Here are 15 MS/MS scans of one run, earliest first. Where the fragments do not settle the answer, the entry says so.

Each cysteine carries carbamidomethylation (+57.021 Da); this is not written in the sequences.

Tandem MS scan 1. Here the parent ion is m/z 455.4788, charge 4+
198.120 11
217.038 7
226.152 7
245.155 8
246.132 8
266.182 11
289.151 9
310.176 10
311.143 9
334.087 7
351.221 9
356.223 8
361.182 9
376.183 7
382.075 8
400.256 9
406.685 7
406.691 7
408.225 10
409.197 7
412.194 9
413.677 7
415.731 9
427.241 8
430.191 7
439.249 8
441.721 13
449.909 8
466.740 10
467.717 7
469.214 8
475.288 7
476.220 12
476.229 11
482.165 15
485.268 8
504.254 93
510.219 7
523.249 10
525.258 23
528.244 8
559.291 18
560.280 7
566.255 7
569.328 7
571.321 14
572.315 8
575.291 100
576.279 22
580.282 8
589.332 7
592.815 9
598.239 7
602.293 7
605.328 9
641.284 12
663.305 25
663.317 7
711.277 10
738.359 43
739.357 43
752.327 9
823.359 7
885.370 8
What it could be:
1. KLNESQAPKADNN[+0.9840]FNK | 55%
2. KLNESQAPKADN[+0.9840]NFNK | 10%
3. KLNESQAPKADNNFN[+0.9840]K | 5%
Same sequence; the site is what is uncertain.
Marked peaks, assuming the first: 356.223 is b3 | 408.225 is y3 | 467.717 is y8-17^2+ | 476.229 is y8^2+ | 485.268 is b4 | 523.249 is y4 | 560.280 is y10^2+ | 572.315 is b5 | 752.327 is y6 | 823.359 is y7

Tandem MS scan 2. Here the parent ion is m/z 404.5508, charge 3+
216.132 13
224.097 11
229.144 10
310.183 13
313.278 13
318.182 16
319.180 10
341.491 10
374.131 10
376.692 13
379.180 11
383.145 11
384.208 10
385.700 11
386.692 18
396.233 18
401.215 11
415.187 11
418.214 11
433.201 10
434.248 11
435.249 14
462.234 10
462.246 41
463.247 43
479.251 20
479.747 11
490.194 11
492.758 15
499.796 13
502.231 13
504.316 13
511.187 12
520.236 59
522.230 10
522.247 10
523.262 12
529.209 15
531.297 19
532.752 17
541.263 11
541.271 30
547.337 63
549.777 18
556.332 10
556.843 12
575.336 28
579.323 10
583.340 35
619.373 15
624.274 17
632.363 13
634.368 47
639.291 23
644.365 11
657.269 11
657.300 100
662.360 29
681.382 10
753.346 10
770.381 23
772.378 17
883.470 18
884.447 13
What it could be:
1. INTLIHSN[+0.9840]GNK | 98%
Marked peaks: 318.182 is y3 | 374.131 is SN[+0.9840]GN internal | 376.692 is y7-18^2+ | 385.700 is y7^2+ | 433.201 is y4 | 492.758 is y9^2+ | 502.231 is y5-18 | 520.236 is y5 | 541.271 is y10-17^2+ | 549.777 is y10^2+ | 639.291 is y6-18 | 657.300 is y6 | 753.346 is y7-17 | 770.381 is y7 | 883.470 is y8

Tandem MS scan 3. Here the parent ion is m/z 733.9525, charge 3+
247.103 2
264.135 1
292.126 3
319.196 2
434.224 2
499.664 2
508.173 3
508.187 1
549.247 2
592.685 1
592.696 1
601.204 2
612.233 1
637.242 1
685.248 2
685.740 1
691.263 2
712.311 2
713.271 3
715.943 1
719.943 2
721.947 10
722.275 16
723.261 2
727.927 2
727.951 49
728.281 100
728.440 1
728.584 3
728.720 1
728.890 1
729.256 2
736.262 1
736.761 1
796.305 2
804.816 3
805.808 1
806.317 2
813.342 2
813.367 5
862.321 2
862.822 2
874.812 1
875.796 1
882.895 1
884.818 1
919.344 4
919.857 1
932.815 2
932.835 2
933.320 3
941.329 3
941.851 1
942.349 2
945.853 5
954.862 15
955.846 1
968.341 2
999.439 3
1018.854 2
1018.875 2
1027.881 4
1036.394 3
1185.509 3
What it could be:
1. QYANDNGVDGEWTYDDATK with a calcium ion in place of two protons (+37.947 Da); the site is not settled | 90%
Marked peaks: 264.135 is a2 | 292.126 is b2 | 319.196 is y3 | 434.224 is y4 | 549.247 is y5 | 612.233 is y10^2+ | 691.263 is y18^3+ | 712.311 is y6 | 727.951 is prec-18^3+ | 728.281 is prec-17^3+ | 796.305 is y14-17^2+ | 804.816 is y14^2+ | 813.367 is y7 | 862.321 is y15^2+ | 862.822 is y15^2+ isotope | 919.344 is y16^2+ | 945.853 is y17-18^2+ | 954.862 is y17^2+ | 999.439 is y8 | 1027.881 is y18-17^2+ | 1036.394 is y18^2+

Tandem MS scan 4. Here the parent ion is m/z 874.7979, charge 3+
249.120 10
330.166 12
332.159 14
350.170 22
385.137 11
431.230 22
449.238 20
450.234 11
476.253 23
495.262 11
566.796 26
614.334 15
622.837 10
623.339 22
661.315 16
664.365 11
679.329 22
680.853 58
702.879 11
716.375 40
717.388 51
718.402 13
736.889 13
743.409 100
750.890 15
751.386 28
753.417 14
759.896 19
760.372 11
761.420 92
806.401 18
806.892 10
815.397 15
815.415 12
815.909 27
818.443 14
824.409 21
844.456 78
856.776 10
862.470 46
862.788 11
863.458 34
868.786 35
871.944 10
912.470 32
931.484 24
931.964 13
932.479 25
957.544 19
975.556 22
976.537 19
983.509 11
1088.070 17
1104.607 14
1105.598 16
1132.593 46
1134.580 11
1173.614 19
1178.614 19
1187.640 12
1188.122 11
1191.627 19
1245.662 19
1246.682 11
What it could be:
1. TFTVTEKPEVIDASELTPAVT[-18.0106]TYK | 45%
2. TFTVTEKPEVIDASELTPAVTT[-18.0106]YK | 45%
Same sequence; the site is what is uncertain.
Marked peaks, assuming the first: 249.120 is b2 | 330.166 is VTE internal | 332.159 is b3-18 | 350.170 is b3 | 431.230 is b4-18 | 449.238 is b4 | 476.253 is y4-18 | 566.796 is b10^2+ | 614.334 is b11-18^2+ | 622.837 is y12-18^2+ | 623.339 is b11^2+ | 661.315 is b6-18 | 664.365 is y6 | 679.329 is b6 | 680.853 is b12^2+ | 716.375 is b13^2+ | 736.889 is y14-18^2+ | 743.409 is y7-18 | 750.890 is b14-18^2+ | 751.386 is b14-17^2+ | 759.896 is b14^2+ | 761.420 is y7 | 815.397 is b15-18^2+ | 815.909 is b15-17^2+ | 824.409 is b15^2+ | 844.456 is y8-18 | 862.470 is y8 | 868.786 is prec-18^3+ | 871.944 is b16-18^2+ | 931.484 is b17^2+ | 957.544 is y9-18 | 975.556 is y9 | 1104.607 is y10 | 1132.593 is b10 | 1173.614 is y11-18 | 1178.614 is y22-18^2+ | 1187.640 is y22^2+ | 1191.627 is y11 | 1245.662 is b11

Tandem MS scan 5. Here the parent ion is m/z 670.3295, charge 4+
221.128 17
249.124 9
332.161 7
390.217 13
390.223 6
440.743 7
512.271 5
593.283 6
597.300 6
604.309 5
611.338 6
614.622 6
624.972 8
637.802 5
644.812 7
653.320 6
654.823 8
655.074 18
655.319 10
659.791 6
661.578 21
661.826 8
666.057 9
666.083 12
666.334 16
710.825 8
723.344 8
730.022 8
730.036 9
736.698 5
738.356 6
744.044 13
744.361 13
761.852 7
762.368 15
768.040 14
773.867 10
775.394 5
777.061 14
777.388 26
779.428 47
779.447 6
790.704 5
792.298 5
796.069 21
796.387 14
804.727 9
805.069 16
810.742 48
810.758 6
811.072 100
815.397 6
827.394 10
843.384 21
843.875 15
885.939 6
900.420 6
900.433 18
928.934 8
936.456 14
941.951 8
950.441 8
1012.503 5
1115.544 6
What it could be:
1. TFTVTEKPEVIDASELTPAVTTYK with a calcium ion in place of two protons (+37.947 Da); the site is not settled | 40%
Marked peaks: 221.128 is a2 | 249.124 is b2 | 332.161 is b3-18 | 390.217 is y7^2+ | 440.743 is y8^2+ | 512.271 is y4 | 611.338 is y5 | 666.083 is prec-17^4+ | 666.334 is prec-17^4+ isotope | 744.044 is y20^3+ | 773.867 is y14^2+ | 777.061 is y21^3+ | 779.428 is y7 | 810.742 is y22^3+ | 811.072 is y22^3+ isotope | 843.384 is b15^2+ | 936.456 is y17^2+ | 941.951 is b17-17^2+ | 950.441 is b17^2+ | 1115.544 is y20^2+

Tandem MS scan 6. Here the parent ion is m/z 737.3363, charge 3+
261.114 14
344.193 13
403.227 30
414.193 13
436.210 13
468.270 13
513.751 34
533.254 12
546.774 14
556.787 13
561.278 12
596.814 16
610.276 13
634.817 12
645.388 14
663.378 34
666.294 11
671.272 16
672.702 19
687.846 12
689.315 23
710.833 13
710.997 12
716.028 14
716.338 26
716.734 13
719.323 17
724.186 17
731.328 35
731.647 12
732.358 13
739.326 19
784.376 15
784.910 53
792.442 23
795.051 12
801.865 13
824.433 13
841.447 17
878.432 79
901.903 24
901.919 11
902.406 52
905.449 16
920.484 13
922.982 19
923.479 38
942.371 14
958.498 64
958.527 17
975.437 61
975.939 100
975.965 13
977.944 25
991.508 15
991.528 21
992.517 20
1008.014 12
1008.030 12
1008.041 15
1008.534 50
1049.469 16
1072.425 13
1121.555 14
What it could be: no reliable match

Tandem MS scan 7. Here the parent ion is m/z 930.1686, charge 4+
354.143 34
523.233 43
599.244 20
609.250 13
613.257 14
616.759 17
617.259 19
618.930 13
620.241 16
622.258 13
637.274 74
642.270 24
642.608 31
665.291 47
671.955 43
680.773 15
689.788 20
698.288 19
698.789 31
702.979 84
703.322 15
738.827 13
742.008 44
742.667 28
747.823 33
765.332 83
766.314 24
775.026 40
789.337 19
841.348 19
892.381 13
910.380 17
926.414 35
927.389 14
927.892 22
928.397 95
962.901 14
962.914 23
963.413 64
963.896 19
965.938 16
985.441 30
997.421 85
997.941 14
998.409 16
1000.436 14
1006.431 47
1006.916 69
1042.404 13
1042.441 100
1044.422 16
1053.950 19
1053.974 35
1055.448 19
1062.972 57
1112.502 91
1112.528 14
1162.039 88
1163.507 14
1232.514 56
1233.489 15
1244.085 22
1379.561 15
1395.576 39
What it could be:
1. MYFLTAHHCGM[+15.9949]GTASTAASIVVYW[+3.9949]NYQNSTCR | 30%
2. M[+15.9949]YFLTAHHCGMGTASTAASIVVYW[+3.9949]NYQNSTCR | 5%
Same sequence; the site is what is uncertain.
Marked peaks, assuming the first: 354.143 is YW[+3.9949] internal | 523.233 is y4 | 616.759 is y9^2+ | 617.259 is y9^2+ isotope | 620.241 is y5-17 | 637.274 is y5 | 642.270 is b18^3+ | 642.608 is b18^3+ isotope | 689.788 is y10-17^2+ | 698.288 is y10^2+ | 698.789 is y10^2+ isotope | 738.827 is y11-18^2+ | 742.008 is b21^3+ | 747.823 is y11^2+ | 765.332 is y6 | 775.026 is b22^3+ | 841.348 is b15^2+ | 910.380 is y7-18 | 927.389 is b17^2+ | 927.892 is b17^2+ isotope | 928.397 is y7 | 962.914 is b18^2+ | 997.421 is b19-18^2+ | 1006.431 is b19^2+ | 1042.441 is y8 | 1053.974 is b20-18^2+ | 1062.972 is b20^2+ | 1112.502 is b21^2+ | 1162.039 is b22^2+ | 1232.514 is y9 | 1395.576 is y10

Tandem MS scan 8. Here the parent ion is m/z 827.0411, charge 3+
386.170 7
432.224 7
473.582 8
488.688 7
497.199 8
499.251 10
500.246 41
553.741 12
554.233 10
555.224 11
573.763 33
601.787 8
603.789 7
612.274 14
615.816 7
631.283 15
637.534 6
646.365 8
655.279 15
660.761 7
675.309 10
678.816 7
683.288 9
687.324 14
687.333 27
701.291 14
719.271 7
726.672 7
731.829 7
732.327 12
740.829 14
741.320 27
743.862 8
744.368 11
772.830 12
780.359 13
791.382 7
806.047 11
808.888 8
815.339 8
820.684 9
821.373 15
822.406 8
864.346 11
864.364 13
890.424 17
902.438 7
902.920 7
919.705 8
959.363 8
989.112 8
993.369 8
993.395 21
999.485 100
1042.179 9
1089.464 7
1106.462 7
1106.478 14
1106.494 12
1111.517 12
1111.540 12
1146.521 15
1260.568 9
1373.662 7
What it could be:
1. EQQN[-17.0265]AFYEILNM[+15.9949]PNLNEEQR | 60%
2. EQQ[-17.0265]NAFYEILNM[+15.9949]PNLNEEQR | 5%
Same sequence; the site is what is uncertain.
Marked peaks, assuming the first: 386.170 is b3 | 432.224 is y3 | 500.246 is y8^2+ | 573.763 is y9^2+ | 675.309 is y5 | 678.816 is y11-17^2+ | 683.288 is b6-18 | 687.324 is y11^2+ | 701.291 is b6 | 743.862 is y12^2+ | 744.368 is y12^2+ isotope | 821.373 is prec-17^3+ | 864.346 is b7 | 902.438 is y7 | 993.395 is b8 | 999.485 is y8 | 1089.464 is b9-17 | 1106.478 is b9 | 1111.517 is y18^2+ | 1146.521 is y9 | 1260.568 is y10 | 1373.662 is y11

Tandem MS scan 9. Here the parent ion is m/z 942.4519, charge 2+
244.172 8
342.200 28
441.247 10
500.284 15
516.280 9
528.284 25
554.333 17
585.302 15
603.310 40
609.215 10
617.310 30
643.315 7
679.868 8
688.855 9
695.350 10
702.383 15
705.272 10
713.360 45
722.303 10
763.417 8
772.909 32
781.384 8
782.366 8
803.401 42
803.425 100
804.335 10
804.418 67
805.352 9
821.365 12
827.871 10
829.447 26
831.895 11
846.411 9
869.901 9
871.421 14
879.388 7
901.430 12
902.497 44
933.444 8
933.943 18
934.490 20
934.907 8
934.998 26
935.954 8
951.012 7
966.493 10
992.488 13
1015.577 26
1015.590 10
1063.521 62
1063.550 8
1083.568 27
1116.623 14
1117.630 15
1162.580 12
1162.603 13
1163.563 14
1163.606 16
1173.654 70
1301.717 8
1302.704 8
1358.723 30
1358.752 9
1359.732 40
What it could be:
1. YDNN[+0.9840]TLVADDAHLFFK | 65%
2. YDN[+0.9840]NTLVADDAHLFFK | 35%
Same sequence; the site is what is uncertain.
Marked peaks, assuming the first: 441.247 is y3 | 554.333 is y4 | 609.215 is b5 | 679.868 is y12-18^2+ | 688.855 is y12^2+ | 705.272 is b6-17 | 722.303 is b6 | 803.401 is y14^2+ | 804.335 is b7-17 | 821.365 is b7 | 933.444 is prec-18^2+ | 933.943 is prec-17^2+ | 992.488 is y8 | 1063.521 is y9 | 1162.580 is y10 | 1358.723 is y12-18 | 1359.732 is y12-18 isotope

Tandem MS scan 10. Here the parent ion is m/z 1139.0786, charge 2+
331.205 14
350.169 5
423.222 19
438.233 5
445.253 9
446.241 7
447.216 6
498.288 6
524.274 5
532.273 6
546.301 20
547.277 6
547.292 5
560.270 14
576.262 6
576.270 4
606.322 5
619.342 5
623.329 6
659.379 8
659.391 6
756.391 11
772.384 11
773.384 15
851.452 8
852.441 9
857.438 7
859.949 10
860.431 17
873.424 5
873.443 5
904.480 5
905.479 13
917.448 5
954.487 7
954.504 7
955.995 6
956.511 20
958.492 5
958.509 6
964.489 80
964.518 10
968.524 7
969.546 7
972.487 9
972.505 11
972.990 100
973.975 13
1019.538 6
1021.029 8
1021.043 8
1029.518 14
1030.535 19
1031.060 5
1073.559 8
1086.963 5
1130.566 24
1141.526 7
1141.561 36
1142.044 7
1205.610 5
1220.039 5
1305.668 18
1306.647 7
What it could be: not identified

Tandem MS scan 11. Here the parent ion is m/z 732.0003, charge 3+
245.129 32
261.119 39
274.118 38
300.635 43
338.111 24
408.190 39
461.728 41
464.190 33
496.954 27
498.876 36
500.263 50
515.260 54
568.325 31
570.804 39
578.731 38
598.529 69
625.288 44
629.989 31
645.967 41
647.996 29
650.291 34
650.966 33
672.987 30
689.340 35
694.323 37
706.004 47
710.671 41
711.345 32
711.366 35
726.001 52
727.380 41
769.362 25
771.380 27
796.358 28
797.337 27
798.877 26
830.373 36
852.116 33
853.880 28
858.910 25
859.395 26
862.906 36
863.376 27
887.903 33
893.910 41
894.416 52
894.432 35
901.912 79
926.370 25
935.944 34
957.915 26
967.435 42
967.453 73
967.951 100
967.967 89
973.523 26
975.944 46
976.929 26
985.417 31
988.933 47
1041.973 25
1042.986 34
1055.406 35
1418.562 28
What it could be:
1. LM[+15.9949]FPVEHGVIEDWM[+15.9949]AMEK | 25%
2. LM[+15.9949]FPVEHGVIEDWMAM[+15.9949]EK | 10%
Same sequence; the site is what is uncertain.
Marked peaks, assuming the first: 408.190 is b3 | 625.288 is y10-18^2+ | 710.671 is prec-64^3+ | 726.001 is prec-18^3+ | 893.910 is y15^2+ | 894.416 is b15^2+ | 926.370 is y7 | 967.453 is y16^2+ | 967.951 is y16^2+ isotope | 1055.406 is y8

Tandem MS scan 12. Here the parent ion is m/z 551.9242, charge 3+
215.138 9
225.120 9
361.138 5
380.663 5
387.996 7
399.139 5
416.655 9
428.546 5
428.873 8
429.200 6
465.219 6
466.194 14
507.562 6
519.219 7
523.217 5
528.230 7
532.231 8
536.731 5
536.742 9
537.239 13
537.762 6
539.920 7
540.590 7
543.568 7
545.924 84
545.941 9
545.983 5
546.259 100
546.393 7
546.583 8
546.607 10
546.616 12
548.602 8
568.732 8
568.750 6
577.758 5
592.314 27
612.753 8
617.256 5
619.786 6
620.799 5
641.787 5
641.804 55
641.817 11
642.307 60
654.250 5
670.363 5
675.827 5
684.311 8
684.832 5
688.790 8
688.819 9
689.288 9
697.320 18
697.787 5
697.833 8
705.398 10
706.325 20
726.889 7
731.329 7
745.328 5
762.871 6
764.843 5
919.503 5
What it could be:
1. ELEPLDDVICTAIK, carrying a calcium ion in place of two protons (+37.947 Da) at an undetermined site | 90%
Marked peaks: 215.138 is a2 | 225.120 is b2-18 | 528.230 is y9-17^2+ | 536.731 is y9^2+ | 545.924 is prec-18^3+ | 546.259 is prec-17^3+ | 592.314 is y5 | 641.804 is y11^2+ | 642.307 is y11^2+ isotope | 697.320 is y12-18^2+ | 705.398 is y6 | 706.325 is y12^2+ | 762.871 is y13^2+ | 919.503 is y8

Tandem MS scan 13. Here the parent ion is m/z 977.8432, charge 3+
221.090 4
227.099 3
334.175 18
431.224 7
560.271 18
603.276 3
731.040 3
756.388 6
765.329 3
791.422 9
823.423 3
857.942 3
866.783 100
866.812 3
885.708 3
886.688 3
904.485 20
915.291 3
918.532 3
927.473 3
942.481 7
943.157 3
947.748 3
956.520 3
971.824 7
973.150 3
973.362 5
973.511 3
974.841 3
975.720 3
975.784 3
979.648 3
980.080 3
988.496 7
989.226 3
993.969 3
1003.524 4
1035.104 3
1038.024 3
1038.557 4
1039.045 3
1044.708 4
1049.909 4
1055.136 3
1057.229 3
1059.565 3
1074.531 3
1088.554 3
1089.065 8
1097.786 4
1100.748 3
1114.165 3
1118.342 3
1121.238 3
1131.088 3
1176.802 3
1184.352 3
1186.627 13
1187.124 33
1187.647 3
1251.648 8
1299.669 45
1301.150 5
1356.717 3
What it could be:
1. GYLPEPVTVTWN[-17.0265]SGTLTNGVRTFPSVR | 15%
2. GYLPEPVTVTWNSGTLTN[-17.0265]GVRTFPSVR | 15%
Same sequence; the site is what is uncertain.
Marked peaks, assuming the first: 221.090 is b2 | 334.175 is b3 | 431.224 is b4 | 560.271 is b5 | 756.388 is b7 | 956.520 is b9 | 971.824 is prec-18^3+ | 988.496 is y18^2+ | 1038.024 is y19^2+ | 1088.554 is y20^2+ | 1186.627 is y22^2+ | 1187.124 is y22^2+ isotope | 1299.669 is y24^2+

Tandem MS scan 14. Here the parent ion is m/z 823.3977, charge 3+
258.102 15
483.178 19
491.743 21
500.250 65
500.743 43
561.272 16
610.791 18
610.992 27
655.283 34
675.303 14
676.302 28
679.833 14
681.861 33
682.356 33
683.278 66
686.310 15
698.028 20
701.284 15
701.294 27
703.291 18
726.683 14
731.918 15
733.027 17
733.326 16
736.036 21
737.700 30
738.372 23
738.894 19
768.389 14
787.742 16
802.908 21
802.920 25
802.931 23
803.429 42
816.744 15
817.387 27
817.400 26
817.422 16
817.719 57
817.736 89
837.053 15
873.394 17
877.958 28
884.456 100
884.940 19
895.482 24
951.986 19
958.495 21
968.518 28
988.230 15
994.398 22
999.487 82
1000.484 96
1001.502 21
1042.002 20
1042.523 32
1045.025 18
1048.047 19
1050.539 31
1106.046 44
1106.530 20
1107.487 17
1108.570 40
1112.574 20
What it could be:
1. EQQN[-17.0265]AFYEILHLPNLNEEQR | 40%
2. EQQ[-17.0265]NAFYEILHLPNLNEEQR | 30%
Same sequence; the site is what is uncertain.
Marked peaks, assuming the first: 483.178 is b4 | 500.250 is y8^2+ | 561.272 is y4 | 675.303 is y5 | 681.861 is y11^2+ | 683.278 is b6-18 | 701.284 is b6 | 737.700 is y18^3+ | 802.920 is y13^2+ | 803.429 is y13^2+ isotope | 817.400 is prec-18^3+ | 817.719 is prec-17^3+ | 884.456 is y14^2+ | 999.487 is y8 | 1000.484 is y8 isotope | 1042.002 is y17^2+ | 1106.046 is y18^2+ | 1112.574 is y9

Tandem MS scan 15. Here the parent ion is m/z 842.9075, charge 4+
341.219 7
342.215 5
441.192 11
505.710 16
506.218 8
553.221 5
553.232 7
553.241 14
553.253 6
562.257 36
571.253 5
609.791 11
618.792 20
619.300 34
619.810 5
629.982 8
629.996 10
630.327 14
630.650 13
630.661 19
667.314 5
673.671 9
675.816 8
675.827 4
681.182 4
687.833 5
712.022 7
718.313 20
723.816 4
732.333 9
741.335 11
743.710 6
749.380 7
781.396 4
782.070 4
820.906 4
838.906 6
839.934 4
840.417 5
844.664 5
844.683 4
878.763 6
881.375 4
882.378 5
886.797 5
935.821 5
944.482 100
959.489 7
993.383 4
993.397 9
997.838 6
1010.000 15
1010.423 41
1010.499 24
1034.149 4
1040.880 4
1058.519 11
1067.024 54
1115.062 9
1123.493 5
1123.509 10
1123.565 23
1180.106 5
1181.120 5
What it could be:
1. EQQNAFYEILNMPNLNEEQRN[+0.9840]GFIQSLK | 55%
2. EQQNAFYEILNMPN[+0.9840]LNEEQRNGFIQSLK | 10%
3. EQQNAFYEILNMPNLN[+0.9840]EEQRNGFIQSLK | 10%
4. EQQNAFYEILNMPNLNEEQRNGFIQ[+0.9840]SLK | 5%
Same sequence; the site is what is uncertain.
Marked peaks, assuming the first: 341.219 is ILN internal | 553.241 is b5-18 | 571.253 is b5 | 629.996 is y16^3+ | 630.327 is y16^3+ isotope | 630.661 is y16^3+ 2nd isotope | 673.671 is y17^3+ | 718.313 is b6 | 749.380 is y19^3+ | 881.375 is b7 | 944.482 is y16^2+ | 993.397 is b8-17 | 1010.000 is y17^2+ | 1010.423 is b8 | 1010.499 is y17^2+ isotope | 1058.519 is y18-17^2+ | 1067.024 is y18^2+ | 1115.062 is y19-17^2+ | 1123.509 is b9 | 1123.565 is y19^2+ | 1180.106 is y20^2+

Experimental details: The biological source of the sample is Candidatus Lokiarchaeum ossiferum. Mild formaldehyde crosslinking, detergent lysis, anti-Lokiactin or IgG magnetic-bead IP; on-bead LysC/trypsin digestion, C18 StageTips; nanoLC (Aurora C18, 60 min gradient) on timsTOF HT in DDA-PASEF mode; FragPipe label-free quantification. Experimental condition: material: formaldehyde-crosslinked cell lysate; treatment: anti-Lokiactin antibody pull-down; extract: immunoprecipitation, on-bead digest. Proteins were cut into peptides with trypsin. Instrument | timsTOF HT.